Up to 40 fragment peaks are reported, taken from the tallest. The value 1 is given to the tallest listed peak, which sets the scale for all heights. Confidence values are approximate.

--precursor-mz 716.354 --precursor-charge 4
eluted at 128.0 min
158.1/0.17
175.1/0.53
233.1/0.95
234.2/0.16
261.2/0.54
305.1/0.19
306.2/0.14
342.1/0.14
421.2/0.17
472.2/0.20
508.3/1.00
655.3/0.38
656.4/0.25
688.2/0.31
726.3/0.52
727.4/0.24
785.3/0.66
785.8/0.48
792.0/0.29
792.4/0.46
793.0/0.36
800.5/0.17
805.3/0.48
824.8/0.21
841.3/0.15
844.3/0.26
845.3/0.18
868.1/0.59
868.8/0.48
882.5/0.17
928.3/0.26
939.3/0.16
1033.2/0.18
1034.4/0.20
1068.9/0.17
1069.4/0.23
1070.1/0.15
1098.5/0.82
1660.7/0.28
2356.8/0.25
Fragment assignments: 158.1 (y1-NH3); 175.1 (y1); 233.1 (a2); 261.2 (b2); 305.1 (y2-NH3); 421.2 (y3); 508.3 (y4); 655.3 (y5); 726.3 (y6); 727.4 (y6+i); 785.3 (y14(2+)); 792.4 (y21(3+)); 841.3 (y7); 868.1 (y23(3+)); 928.3 (y8); 1069.4 (b19(2+)); 1098.5 (y10)
Possible peptides:
#1 FLIDSRDTETDSRLDGLSDAFSVFR - 90%
Monoisotopic mass: 2861.3832 Da
Source protein: Succinate dehydrogenase iron-sulfur subunit (sdhB, P07014)
Location: 181-205
Organism: Escherichia coli
Measured neutral mass: 2861.387 Da
Order not fixed by the main ion series: F1-L2, I3-D4, S5-D11, S12-D15, G16-L17, V23-F24

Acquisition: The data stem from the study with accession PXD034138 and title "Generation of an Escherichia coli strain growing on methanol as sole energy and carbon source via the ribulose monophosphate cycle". This sample is of Escherichia coli origin. Recorded for this sample: material: cells. Cleavage enzyme: trypsin. The spectra were recorded on Orbitrap Fusion Lumos. Fragment m/z values are accurate only to about 0.5.